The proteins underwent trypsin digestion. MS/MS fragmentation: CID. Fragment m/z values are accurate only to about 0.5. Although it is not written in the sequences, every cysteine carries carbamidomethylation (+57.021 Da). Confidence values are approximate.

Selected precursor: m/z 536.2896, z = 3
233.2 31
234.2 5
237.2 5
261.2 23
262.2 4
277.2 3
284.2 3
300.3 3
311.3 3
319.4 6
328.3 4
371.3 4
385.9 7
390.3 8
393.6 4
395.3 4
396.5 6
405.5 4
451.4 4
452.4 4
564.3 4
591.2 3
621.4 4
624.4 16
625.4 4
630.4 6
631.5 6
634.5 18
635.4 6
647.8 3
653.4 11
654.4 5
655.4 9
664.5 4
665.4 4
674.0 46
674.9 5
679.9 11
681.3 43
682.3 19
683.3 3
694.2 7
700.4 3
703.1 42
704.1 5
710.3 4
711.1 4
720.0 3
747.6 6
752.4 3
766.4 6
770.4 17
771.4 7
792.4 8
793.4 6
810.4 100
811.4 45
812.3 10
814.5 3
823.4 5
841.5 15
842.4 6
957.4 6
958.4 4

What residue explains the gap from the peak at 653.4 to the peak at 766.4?
Here the gap is 113.0, a match for leucine or isoleucine (L/I) with its residue mass of 113.1.

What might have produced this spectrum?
{"TTHSLLIADELEHK": "99%"}

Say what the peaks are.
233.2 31 ?
234.2 5 ?
237.2 5 ?
261.2 23 ?
262.2 4 ?
277.2 3 ?
284.2 3 y2
300.3 3 ?
311.3 3 ?
319.4 6 ?
328.3 4 ?
371.3 4 ?
385.9 7 ?
390.3 8 ?
393.6 4 ?
395.3 4 ?
396.5 6 ?
405.5 4 ?
451.4 4 ?
452.4 4 ?
564.3 4 ?
591.2 3 ?
621.4 4 ?
624.4 16 ?
625.4 4 ?
630.4 6 ?
631.5 6 ?
634.5 18 y11²⁺
635.4 6 ?
647.8 3 ?
653.4 11 b6
654.4 5 b6 M+1
655.4 9 y5
664.5 4 ?
665.4 4 ?
674.0 46 ?
674.9 5 ?
679.9 11 ?
681.3 43 ?
682.3 19 ?
683.3 3 ?
694.2 7 ?
700.4 3 ?
703.1 42 y12²⁺
704.1 5 ?
710.3 4 ?
711.1 4 ?
720.0 3 ?
747.6 6 ?
752.4 3 ?
766.4 6 b7
770.4 17 y6
771.4 7 y6 M+1
792.4 8 ?
793.4 6 ?
810.4 100 ?
811.4 45 ?
812.3 10 ?
814.5 3 ?
823.4 5 ?
841.5 15 y7
842.4 6 y7 M+1
957.4 6 ?
958.4 4 ?

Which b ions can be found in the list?
b6 and b7.

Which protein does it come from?
Universal stress protein (B9G79_03385, A0A1Z3N5C2, Bdellovibrio bacteriovorus), residues 2 to 15.

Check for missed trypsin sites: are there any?
Missed sites: 0.